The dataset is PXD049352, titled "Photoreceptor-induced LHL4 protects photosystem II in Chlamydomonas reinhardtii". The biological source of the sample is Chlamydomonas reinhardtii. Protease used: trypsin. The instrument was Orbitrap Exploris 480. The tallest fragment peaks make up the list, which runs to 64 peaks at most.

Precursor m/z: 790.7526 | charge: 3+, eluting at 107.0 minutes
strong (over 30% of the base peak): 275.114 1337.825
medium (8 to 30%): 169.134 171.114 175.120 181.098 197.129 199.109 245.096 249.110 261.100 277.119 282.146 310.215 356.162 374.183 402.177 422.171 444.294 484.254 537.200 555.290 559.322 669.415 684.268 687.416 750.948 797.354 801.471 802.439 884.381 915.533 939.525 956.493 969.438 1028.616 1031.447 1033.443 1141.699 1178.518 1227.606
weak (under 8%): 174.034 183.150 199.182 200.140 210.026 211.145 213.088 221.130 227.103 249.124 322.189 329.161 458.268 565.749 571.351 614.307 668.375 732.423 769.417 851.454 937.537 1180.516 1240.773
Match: none found
Neutral mass: 2369.236 Da